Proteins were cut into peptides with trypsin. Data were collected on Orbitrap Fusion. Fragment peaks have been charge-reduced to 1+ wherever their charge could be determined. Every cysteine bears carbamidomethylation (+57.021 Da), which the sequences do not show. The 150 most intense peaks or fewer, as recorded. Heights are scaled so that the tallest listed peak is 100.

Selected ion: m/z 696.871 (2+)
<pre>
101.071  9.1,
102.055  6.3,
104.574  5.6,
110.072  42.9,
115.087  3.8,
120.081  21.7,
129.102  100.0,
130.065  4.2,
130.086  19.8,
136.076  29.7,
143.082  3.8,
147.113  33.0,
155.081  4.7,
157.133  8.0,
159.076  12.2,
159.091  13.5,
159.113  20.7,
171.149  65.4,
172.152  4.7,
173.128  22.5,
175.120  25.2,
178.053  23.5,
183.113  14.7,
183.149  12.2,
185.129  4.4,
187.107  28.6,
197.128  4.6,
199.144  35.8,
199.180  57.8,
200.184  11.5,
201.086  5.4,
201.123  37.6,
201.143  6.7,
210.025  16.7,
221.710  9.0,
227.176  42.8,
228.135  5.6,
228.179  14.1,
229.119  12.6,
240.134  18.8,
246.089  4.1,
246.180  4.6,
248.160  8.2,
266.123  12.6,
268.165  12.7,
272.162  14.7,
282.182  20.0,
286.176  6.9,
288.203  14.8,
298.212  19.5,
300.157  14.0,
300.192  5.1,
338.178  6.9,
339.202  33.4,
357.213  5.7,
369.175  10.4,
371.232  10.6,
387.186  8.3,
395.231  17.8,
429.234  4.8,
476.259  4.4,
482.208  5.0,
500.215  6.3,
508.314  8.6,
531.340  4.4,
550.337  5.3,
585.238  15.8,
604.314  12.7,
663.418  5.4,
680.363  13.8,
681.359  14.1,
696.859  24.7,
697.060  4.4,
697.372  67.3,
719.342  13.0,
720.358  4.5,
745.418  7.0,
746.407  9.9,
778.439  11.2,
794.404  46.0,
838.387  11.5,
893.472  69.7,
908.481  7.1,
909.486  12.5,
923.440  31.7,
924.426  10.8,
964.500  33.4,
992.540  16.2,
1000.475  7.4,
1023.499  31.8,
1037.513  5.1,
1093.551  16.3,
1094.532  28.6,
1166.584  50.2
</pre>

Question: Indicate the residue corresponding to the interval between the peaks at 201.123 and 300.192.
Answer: The distance between the peaks is 99.069, which fits the residue mass of valine (V), 99.068.

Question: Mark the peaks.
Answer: 102.055: imm(E), 120.081: imm(F), 129.102: y1-H2O, 130.086: y1-NH3, 147.113: y1, 173.128: a2, 183.113: b2-H2O, 201.123: b2, 248.160: y2, 282.182: b3-H2O, 300.157: VEA internal, 300.192: b3, 387.186: SVEA internal, 395.231: y3, 429.234: b4, 508.314: y4, 680.363: y6, 794.404: y7, 893.472: y8, 964.500: y9, 1093.551: y10

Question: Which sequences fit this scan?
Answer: ISVEAVNGDIFTK
Confidence: 0.99
Close rivals: none in contention

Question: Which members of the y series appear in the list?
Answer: y1, y2, y3, y4, y6, y7, y8, y9 and y10.

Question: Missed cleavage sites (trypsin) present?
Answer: Zero missed sites.

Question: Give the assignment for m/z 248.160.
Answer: Ion y2 is the peak at m/z 248.160: the last 2 residues (TK), charge 1+.

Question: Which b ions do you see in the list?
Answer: b2, b3 and b4.